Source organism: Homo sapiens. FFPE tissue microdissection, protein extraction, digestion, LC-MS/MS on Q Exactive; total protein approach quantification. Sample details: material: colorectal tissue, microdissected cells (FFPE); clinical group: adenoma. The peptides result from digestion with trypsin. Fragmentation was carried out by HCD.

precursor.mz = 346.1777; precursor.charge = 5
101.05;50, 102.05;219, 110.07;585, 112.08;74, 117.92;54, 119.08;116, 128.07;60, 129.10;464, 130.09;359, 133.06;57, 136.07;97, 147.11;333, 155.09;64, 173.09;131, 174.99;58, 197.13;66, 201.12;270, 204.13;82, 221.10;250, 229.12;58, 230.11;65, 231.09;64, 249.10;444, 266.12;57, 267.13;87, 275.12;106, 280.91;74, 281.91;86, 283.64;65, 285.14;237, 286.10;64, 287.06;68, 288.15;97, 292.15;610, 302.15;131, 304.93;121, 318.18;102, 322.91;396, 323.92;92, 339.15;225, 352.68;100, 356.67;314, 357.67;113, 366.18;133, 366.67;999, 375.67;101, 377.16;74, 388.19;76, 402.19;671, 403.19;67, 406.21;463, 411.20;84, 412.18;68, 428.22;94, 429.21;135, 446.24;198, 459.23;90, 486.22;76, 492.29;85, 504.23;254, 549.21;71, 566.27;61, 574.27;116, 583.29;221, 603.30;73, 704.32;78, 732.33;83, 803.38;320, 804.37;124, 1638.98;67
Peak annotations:
* 102.05 = imm. E
* 110.07 = imm. H
* 129.10 = y1-H2O
* 130.09 = y1-NH3
* 147.11 = y1
* 201.12 = int VE-CO
* 204.13 = y2
* 229.12 = int VE
* 230.11 = b2
* 266.12 = int QH
* 275.12 = int HH
* 283.64 = y5-NH3²⁺
* 292.15 = y5²⁺
* 302.15 = b5²⁺
* 318.18 = y3
* 356.67 = y6²⁺
* 357.67 = b6-H2O²⁺
* 366.67 = b6²⁺
* 402.19 = b7²⁺
* 406.21 = y7²⁺
* 428.22 = y4-H2O
* 429.21 = y4-NH3
* 446.24 = y4
* 486.22 = b4-H2O
* 504.23 = b4
* 566.27 = y5-NH3
* 583.29 = y5
* 603.30 = b5
* 732.33 = b6
* 803.38 = b7
Peptide: TQHHVEALVEHQNGK
Reliability: 99%
Formula: C73H115N25O24 | Theoretical neutral mass: 1725.8547 Da | Precursor error: -1.5 ppm | Matched intensity: 63% | Backbone bonds with an ion: 12 of 14 | Protein: Large ribosomal subunit protein uL18m (MRPL18, Q9H0U6) | Order not shown by the fragments: T1-Q2